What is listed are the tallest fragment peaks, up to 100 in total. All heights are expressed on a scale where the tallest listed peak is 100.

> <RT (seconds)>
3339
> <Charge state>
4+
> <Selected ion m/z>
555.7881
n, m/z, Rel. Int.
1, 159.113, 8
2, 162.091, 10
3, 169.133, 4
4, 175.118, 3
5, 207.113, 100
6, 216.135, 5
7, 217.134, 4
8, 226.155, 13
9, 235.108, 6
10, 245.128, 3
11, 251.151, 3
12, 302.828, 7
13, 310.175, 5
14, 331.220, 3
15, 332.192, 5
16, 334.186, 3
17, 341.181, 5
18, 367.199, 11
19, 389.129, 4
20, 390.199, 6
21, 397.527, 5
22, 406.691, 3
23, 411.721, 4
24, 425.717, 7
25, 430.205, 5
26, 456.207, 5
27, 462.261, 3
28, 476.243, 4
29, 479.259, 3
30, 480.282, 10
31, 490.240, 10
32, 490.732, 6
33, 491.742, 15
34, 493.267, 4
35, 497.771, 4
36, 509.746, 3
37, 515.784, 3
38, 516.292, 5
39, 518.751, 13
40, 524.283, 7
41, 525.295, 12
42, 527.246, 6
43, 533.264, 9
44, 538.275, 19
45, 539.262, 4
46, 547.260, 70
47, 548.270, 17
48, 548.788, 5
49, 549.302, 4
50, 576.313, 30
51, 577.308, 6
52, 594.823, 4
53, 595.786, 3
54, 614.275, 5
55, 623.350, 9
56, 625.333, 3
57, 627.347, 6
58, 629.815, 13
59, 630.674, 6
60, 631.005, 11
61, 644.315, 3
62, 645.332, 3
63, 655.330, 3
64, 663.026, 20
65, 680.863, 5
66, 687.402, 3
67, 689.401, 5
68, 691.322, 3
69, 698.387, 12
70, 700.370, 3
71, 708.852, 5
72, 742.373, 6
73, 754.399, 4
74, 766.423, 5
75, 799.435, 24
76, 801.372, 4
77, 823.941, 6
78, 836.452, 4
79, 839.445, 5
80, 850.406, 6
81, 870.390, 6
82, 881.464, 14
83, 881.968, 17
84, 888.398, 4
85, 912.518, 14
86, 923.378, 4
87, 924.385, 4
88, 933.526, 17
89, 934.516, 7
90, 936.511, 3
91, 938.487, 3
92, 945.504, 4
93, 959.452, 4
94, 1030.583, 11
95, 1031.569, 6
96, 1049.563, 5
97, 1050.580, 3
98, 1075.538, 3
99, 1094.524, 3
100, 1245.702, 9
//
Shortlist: {"HNRSNIGAEGGPPPFLPFGQK": 0.99}
Modified residues: none | Formula: C100H150N30O28 | Error: -0.1 ppm | Matched intensity: 24% | Cleavages seen: 12 of 20 | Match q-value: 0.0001 | From protein: Tudor domain-containing protein 3 (Tdrd3, Q91W18) | Residues: 170-190 | Taxon: Mus musculus | Measured neutral mass: 2219.123 Da
Annotated peaks: y3 332.19 | y4 479.26 | y5 576.31 | y6 689.40 | y7 836.45 | y8 933.53 | y9 1030.58 | y9²⁺ 515.78 | b7²⁺ 390.20 | b8²⁺ 425.72 | b9²⁺ 490.24 | b10²⁺ 518.75 | b11²⁺ 547.26 | b12²⁺ 595.79 | b12³⁺ 397.53 | b13²⁺ 644.32 | b10-H2O²⁺ 509.75 | PFGQ internal 430.21
Probably mixed in: SFPKDDASKPVHLTAFLGYK/4 at m/z 556.05, with b2 235.11 | y2 310.18 | y3 367.20 | y4 480.28 | y5 627.35 | y6 698.39 | y7 799.44 | y8 912.52 | y11 1245.70

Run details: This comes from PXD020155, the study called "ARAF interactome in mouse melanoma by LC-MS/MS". The sample under study is from Mus musculus. Recorded for this sample: strain: NRAS-mutated mouse melanoma cells; material: cultured melanoma cells; medium: HAM F-12 with 10% fetal bovine serum; extract: anti-ARAF immunoprecipitation, on-bead tryptic digest. Proteins were subjected to digestion with trypsin. Fragment spectra were generated by HCD and measured on Q Exactive HF-X.